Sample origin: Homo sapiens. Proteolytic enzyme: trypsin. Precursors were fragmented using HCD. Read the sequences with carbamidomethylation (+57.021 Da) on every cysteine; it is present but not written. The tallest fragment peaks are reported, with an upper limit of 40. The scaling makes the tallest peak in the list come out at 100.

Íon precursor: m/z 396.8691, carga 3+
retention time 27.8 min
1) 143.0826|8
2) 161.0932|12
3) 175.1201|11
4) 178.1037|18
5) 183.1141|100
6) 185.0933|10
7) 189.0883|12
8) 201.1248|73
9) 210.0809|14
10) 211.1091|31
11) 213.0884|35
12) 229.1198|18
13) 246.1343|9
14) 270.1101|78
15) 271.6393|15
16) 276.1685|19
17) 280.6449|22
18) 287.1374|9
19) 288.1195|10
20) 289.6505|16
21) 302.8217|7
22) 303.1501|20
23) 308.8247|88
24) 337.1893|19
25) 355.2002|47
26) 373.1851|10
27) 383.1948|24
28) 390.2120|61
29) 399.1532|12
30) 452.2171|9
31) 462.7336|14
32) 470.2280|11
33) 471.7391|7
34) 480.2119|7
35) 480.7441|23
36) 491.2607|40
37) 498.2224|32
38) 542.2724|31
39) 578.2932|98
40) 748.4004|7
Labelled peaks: 175.1201 -> y1 | 276.1685 -> y2 | 390.2120 -> y3 | 491.2607 -> y4 | 246.1343 -> y4²⁺ | 578.2932 -> y5 | 289.6505 -> y5²⁺ | 748.4004 -> y7 | 480.7441 -> y9²⁺ | 229.1198 -> b2 | 498.2224 -> b5 | 373.1851 -> y3-NH3 | 280.6449 -> y5-H2O²⁺ | 337.1893 -> y6-H2O²⁺ | 471.7391 -> y9-H2O²⁺ | 211.1091 -> b2-H2O | 480.2119 -> b5-H2O | 201.1248 -> a2 | 470.2280 -> a5 | 161.0932 -> internal ST-CO | 185.0933 -> internal PD-CO | 189.0883 -> internal ST | 213.0884 -> internal PD | 270.1101 -> internal PDG | 383.1948 -> internal PDGI
Matches:
#1 EVPDGISTNTR 0.99
Molecular formula: C48H81N15O20
Calculated monoisotopic mass: 1187.5782 Da
Taxon: Homo sapiens
Precursor neutral mass: 1187.585 Da
Order not fixed by the main ion series: E1-V2, P3-D4